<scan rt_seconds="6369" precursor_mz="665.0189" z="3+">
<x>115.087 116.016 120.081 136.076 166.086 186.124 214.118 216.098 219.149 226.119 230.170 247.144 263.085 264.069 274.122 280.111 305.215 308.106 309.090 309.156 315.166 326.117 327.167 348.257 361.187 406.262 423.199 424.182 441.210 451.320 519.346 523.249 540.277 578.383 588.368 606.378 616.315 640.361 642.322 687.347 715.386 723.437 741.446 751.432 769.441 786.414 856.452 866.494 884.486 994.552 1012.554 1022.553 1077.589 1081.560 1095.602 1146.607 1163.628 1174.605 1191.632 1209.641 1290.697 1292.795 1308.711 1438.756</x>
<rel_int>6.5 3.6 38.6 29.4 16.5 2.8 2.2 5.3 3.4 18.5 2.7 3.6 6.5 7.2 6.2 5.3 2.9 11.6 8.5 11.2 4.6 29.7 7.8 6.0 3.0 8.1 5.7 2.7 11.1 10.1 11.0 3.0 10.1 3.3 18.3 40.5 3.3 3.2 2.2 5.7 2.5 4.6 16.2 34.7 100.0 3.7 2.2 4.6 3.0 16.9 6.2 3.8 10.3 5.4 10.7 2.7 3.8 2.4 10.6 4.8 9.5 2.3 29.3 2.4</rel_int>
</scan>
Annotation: 166.086 -> y1 +F, 326.117 -> y2 +C(cam), 406.262 -> b1 +(tmtpro)-T, 519.346 -> b2 +L, 606.378 -> b3 +S, 769.441 -> b4 +Y, 866.494 -> b5 +P, 994.552 -> b6 +Q, 1095.602 -> b7 +T, 1209.641 -> b8 +N, 1308.711 -> b9 +V, 308.106 -> y2-H2O, 588.368 -> b3-H2O, 751.432 -> b4-H2O, 1077.589 -> b7-H2O, 1191.632 -> b8-H2O, 1290.697 -> b9-H2O, 1438.756 -> b10-NH3, 578.383 -> a3, 741.446 -> a4, 186.124 -> NV-CO internal, 214.118 -> NV internal, 216.098 -> TN internal, 219.149 -> VF-CO internal, 226.119 -> PQ internal, 247.144 -> VF internal, 274.122 -> IC(cam) internal, 309.156 -> PQT-H2O internal, 315.166 -> TNV internal, 327.167 -> PQT internal, 361.187 -> NVF internal, 441.210 -> PQTN internal, 540.277 -> PQTNV internal, 687.347 -> PQTNVF internal, 120.081 -> F immonium, 136.076 -> Y immonium, 305.215 -> cleaved tag
Rank 1: (tmtpro)-TLSYPQTNVFVIC(cam)F
Conf.: 0.99
PTMs: a TMTpro tag on the N-terminus and carbamidomethylation on C13
Molecular formula: C87[13C]7H142N18[15N]2O25S
Theoretical neutral mass: 1992.0351 Da
Intensity explained: 82%
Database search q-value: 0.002
Protein match: Rho-related GTP-binding protein RhoG (Rhog, Q32PX6)
Position in protein: 69-82
Residues whose order the peaks leave open: F10-I12

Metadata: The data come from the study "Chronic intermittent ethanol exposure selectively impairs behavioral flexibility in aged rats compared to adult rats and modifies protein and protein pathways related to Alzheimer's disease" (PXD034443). Sample from Rattus norvegicus. Experimental condition: material: hippocampus; time: young adult (8 weeks old at start); tmt mix: ethanol gavage and water gavage rats; fraction: 14. The proteins underwent trypsin digestion. For these measurements the instrument was Q Exactive HF.